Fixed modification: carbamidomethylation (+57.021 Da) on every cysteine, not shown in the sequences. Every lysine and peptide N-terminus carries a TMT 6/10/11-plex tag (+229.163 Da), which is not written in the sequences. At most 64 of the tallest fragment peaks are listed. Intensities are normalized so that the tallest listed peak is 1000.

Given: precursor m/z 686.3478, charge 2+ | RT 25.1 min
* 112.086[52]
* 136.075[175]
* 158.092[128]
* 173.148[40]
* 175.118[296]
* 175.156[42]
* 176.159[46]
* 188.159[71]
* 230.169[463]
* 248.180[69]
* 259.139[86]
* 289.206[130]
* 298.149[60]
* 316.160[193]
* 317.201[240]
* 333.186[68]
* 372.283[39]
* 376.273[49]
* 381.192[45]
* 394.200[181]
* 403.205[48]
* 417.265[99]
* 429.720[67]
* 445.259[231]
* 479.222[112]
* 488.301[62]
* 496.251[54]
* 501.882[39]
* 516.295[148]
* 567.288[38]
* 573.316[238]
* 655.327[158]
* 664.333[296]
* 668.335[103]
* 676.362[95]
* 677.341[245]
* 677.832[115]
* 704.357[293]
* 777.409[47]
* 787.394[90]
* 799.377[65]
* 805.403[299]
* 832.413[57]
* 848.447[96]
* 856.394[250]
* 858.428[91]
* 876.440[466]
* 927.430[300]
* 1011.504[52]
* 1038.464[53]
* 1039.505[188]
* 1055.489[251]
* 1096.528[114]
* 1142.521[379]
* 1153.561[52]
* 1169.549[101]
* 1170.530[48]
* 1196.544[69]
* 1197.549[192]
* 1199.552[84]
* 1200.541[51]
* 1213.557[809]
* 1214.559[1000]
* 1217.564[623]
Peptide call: SQAGMTAYGTR (high)
Modifications: only the fixed ones
Calculated mass: 1370.6815 Da
Mass error: -0.4 ppm
Explained intensity: 56%
Backbone bonds with an ion: 10 of 10
Termini: one end was not made by the enzyme
Residues the ladder does not order: none
Annotated peaks: imm. R-NH3 (112.09); imm. Y (136.08); y(1)-NH3 (158.09); y(1) (175.12); whole tag (230.17); y(2)-NH3 (259.14); a(1) (289.21); y(3)-NH3 (316.16); b(1) (317.20); y(3) (333.19); a(2) (417.27); b(2) (445.26); y(4)-NH3 (479.22); a(3) (488.30); y(4) (496.25); b(3) (516.30); y(5) (567.29); b(4) (573.32); y(6) (668.34); a(5) (676.36); precursor-H2O^2 (677.34); precursor-NH3^2 (677.83); b(5) (704.36); a(6) (777.41); b(6)-H2O (787.39); y(7) (799.38); b(6) (805.40); a(7) (848.45); y(8) (856.39); b(7)-H2O (858.43); b(7) (876.44); y(9) (927.43); a(8) (1011.50); y(10)-NH3 (1038.46); b(8) (1039.51); y(10) (1055.49); b(9) (1096.53)

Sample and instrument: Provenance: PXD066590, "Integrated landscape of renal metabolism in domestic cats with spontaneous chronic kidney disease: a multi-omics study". The origin of the sample is Felis catus. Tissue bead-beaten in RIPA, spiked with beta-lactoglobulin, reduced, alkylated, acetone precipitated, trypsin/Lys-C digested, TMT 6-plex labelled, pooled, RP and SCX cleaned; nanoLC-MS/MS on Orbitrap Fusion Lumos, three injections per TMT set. Sample conditions: material: kidney cortex. Enzyme used for proteolysis: trypsin. MS instrument: Orbitrap Fusion Lumos.